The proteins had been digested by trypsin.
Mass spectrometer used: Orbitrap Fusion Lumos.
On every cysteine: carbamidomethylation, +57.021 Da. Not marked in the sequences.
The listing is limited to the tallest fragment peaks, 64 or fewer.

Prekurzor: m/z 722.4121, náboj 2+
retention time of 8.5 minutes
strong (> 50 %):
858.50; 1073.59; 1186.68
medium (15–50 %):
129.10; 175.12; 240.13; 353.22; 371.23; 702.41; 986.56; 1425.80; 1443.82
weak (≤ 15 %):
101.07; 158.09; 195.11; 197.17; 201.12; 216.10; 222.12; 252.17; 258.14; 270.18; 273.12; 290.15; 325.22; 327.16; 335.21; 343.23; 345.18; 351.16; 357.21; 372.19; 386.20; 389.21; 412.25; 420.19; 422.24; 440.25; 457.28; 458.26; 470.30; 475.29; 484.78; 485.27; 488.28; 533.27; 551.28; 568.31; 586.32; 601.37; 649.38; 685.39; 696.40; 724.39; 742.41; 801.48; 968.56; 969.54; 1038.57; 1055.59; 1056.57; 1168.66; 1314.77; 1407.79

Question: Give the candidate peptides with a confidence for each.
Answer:
1. EKLSQGVTLVVDR: 0.99

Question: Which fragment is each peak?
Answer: Q immonium (101.07); y1-NH3 (158.09); y1 (175.12); int(LS) (201.12); int(SQ) (216.10); b2-H2O (240.13); b2 (258.14); y2-NH3 (273.12); y2 (290.15); a3 (343.23); b3-H2O (353.22); b3 (371.23); y3-NH3 (372.19); int(LSQG) (386.20); y3 (389.21); b8(2+) (422.24); b4-H2O (440.25); int(KLSQ) (457.28); b4 (458.26); y9-H2O(2+) (484.78); y9-NH3(2+) (485.27); y4 (488.28); b5-H2O (568.31); b5 (586.32); y5 (601.37); y12-NH3(2+) (649.38); y6-NH3 (685.39); y6 (702.41); b7-H2O (724.39); b7 (742.41); y7 (801.48); y8 (858.50); y9-NH3 (969.54); y9 (986.56); y10-NH3 (1056.57); y10 (1073.59); y11-H2O (1168.66); y11 (1186.68); y12 (1314.77); p (1443.82)